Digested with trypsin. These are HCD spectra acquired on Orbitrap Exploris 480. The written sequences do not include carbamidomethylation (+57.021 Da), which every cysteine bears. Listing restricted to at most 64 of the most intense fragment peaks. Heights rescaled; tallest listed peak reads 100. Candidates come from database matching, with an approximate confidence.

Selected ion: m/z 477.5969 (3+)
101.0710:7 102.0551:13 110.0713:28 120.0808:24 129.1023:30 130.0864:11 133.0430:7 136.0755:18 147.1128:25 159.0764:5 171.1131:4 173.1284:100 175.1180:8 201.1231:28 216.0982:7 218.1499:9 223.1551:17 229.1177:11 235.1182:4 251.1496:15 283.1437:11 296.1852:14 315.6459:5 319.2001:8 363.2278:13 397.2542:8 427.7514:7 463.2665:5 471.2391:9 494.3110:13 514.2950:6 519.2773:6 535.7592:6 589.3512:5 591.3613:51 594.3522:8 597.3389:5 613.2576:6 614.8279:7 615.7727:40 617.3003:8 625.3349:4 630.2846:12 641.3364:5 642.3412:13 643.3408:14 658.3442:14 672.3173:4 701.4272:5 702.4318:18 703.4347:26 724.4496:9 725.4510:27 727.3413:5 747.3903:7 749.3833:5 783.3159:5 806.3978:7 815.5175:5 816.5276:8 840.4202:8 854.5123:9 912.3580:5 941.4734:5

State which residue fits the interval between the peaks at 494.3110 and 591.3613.
The match is proline (P): gap 97.0503, residue mass 97.0528.

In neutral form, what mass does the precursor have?
By the relation M = (m/z − 1.00728) × 3, M is 1429.769 Da.

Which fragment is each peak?
y1 +K = 147.1128, y3 +HL = 397.2542, y4 +P = 494.3110, y5 +P = 591.3613, y5^2 = 296.1852, y10^2 = 594.3522, b5 = 630.2846, b5^2 = 315.6459, b6 +P = 727.3413, b7 +L = 840.4202, y1-H2O = 129.1023, y1-NH3 = 130.0864, b5-NH3 = 613.2576, a2 = 216.0982, Imm-E = 102.0551, Imm-H = 110.0713

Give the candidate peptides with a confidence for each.
NETREPLPPHLK, probability 99%

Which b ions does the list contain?
b5, b6 and b7.